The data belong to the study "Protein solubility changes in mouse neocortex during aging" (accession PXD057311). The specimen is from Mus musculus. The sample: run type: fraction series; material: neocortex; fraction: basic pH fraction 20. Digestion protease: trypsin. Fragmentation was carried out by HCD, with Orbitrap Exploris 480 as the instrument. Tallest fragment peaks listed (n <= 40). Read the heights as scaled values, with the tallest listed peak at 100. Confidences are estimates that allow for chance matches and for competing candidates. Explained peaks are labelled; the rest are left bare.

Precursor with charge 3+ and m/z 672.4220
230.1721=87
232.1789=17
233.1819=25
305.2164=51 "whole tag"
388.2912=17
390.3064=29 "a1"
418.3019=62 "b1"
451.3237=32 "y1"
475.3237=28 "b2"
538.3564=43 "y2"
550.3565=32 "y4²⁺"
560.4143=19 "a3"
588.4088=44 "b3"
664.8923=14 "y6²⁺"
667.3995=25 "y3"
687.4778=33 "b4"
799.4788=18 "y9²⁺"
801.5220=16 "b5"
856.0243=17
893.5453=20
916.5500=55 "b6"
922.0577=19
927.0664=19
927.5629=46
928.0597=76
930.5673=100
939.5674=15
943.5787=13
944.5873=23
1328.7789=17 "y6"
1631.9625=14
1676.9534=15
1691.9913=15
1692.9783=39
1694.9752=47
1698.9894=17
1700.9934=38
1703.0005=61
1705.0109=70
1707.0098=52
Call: [+304.2071]-LGLVNDK[+304.2071]ESK[+304.2071]
Reliability: 99%
Competing matches: none
Mass error: +9.8 ppm; Matched intensity: 38%; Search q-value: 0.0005; Protein's organism: Mus musculus